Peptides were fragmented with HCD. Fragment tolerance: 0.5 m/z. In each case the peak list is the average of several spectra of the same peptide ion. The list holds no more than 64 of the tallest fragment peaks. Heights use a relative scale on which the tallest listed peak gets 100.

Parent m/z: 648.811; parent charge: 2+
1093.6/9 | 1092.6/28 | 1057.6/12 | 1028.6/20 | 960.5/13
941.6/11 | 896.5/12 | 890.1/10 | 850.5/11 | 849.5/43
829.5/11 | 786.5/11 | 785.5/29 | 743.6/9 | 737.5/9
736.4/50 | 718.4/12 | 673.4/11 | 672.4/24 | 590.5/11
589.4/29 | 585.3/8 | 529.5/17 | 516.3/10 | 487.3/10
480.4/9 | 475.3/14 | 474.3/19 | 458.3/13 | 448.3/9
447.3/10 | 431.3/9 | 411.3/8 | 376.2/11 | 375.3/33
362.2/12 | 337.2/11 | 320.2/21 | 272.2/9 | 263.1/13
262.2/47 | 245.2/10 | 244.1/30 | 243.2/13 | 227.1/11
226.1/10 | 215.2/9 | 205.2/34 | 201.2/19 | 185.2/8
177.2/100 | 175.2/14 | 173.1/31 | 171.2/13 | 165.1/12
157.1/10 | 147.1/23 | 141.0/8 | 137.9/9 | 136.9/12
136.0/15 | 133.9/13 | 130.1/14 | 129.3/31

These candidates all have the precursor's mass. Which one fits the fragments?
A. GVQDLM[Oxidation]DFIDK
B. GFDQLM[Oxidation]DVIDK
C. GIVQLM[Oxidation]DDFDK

B, that is, GFDQLM[Oxidation]DVIDK.

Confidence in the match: very strong, 99%
Annotated peaks:
- 147.1: y1
- 262.2: y2
- 375.3: y3
- 474.3: y4
- 589.4: y5
- 736.4: y6
- 849.5: y7
- 1092.6: y9
- 205.2: b2
- 320.2: b3
- 718.4: y6-H2O
- 960.5: y8-NH3
- 177.2: a2
- 376.2: y3 13C
- 590.5: y5 13C
- 737.5: y6 13C
- 850.5: y7 13C
- 1093.6: y9 13C